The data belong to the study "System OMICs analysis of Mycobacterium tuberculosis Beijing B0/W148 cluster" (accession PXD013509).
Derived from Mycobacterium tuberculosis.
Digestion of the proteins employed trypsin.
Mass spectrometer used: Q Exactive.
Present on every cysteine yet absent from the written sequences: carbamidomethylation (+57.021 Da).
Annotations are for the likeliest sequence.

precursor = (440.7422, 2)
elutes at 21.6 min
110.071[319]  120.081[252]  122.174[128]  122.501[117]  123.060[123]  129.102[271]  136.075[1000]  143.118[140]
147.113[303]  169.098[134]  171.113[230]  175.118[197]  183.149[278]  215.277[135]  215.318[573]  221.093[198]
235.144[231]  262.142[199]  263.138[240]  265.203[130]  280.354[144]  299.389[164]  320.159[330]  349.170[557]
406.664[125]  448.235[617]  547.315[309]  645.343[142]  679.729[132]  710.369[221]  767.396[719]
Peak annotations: 129.102 is y(1)-H2O; 136.075 is imm Y; 143.118 is a(2); 147.113 is y(1); 171.113 is b(2); 221.093 is internal-GY; 235.144 is internal-YV-CO; 262.142 is y(2); 263.138 is internal-YV; 320.159 is internal-GYV; 349.170 is y(3); 448.235 is y(4); 547.315 is y(5); 710.369 is y(6); 767.396 is y(7)
Assignment: IGYVVSDK
ID confidence: almost certain, 99%
Alternative assignments: nothing close
Mods: none
Precursor mass error: -0.4 ppm
From protein: Small ribosomal subunit protein uS17 (rpsQ, P9WH51)
Order not shown by the fragments: none